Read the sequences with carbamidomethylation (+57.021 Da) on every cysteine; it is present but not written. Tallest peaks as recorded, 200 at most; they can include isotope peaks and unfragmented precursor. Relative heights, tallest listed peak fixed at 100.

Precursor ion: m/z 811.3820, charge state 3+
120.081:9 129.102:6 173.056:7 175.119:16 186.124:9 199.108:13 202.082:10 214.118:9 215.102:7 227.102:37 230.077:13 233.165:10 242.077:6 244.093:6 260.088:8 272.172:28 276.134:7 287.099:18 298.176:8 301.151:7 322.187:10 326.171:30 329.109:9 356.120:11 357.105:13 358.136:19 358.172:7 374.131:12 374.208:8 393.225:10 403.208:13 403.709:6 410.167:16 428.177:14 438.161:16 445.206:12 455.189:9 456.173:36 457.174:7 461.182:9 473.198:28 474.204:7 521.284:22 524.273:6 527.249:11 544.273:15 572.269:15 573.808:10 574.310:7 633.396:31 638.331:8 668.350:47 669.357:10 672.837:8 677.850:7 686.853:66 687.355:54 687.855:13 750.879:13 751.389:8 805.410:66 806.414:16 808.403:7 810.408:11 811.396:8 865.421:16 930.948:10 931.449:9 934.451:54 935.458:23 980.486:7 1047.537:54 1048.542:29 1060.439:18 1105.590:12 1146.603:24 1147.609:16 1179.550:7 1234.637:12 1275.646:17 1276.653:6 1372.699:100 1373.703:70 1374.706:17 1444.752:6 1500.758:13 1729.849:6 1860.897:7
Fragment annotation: y1 = 175.12 | y2 = 322.19 | y3 = 393.23 | y4 = 521.28 | y5 = 668.35 | y6 = 805.41 | y6++ = 403.21 | y7 = 934.45 | y8 = 1047.54 | y8++ = 524.27 | y9 = 1146.60 | y9++ = 573.81 | y10 = 1275.65 | y10++ = 638.33 | y11 = 1372.70 | y11++ = 686.85 | y13 = 1500.76 | y13++ = 750.88 | y14++ = 808.40 | y15 = 1729.85 | y15++ = 865.42 | y16++ = 930.95 | b2 = 215.10 | b5 = 473.20 | b6 = 572.27 | b11 = 1060.44 | y5-NH3++ = 326.17 | y11-H2O++ = 677.85 | b5-H2O = 455.19 | b5-NH3 = 456.17 | a5 = 445.21 | a6 = 544.27 | int N[Deamidated]G = 173.06 | int NV-CO = 186.12 | int PE-CO = 199.11 | int SN = 202.08 | int NV = 214.12 | int PE = 227.10 | int ND = 230.08 | int N[Deamidated]GS-H2O = 242.08 | int DGA = 244.09 | int N[Deamidated]GS = 260.09 | int FQ = 276.13 | int NDG = 287.10 | int SNV = 301.15 | int NDGA = 358.14 | int GSNV = 358.17 | int N[Deamidated]GSN = 374.13 | imm(F) = 120.08 | y6++ M+1 = 403.71 | b5-NH3 M+1 = 457.17 | b5 M+1 = 474.20 | y9++ M+1 = 574.31 | y5 M+1 = 669.36 | y11++ M+1 = 687.36 | y11++ M+2 = 687.86 | y6 M+1 = 806.41 | y16++ M+1 = 931.45 | y7 M+1 = 935.46 | y8 M+1 = 1048.54 | y9 M+1 = 1147.61 | y10 M+1 = 1276.65 | y11 M+1 = 1373.70 | y11 M+2 = 1374.71
Proposed peptide: VN[Deamidated]GSNVMNDGAPEVLEHFQAFR
ID confidence: likely, 65%
Close rivals: VNGSN[Deamidated]VMNDGAPEVLEHFQAFR [unlikely, 30%]
Positional isomers that this scan does not fully resolve.
Source protein: Phosphatidylinositol 3,4,5-trisphosphate-dependent Rac exchanger 1 protein (PREX1, Q8TCU6)
Protein positions: 754-775
Taxon: Homo sapiens
Precursor neutral mass: 2431.124 Da

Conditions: The specimen is from Homo sapiens. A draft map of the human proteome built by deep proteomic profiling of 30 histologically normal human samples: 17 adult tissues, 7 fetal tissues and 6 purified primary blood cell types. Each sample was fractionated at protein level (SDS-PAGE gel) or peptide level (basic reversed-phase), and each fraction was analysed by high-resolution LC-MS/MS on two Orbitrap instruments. The sample: clinical group: histologically normal; time: adult; material: monocytes; extract: basic reversed-phase peptide fractionation; method: basic reversed-phase fractionation, LTQ Orbitrap Elite; fraction: 15. Digest: trypsin. Precursor fragmentation: HCD.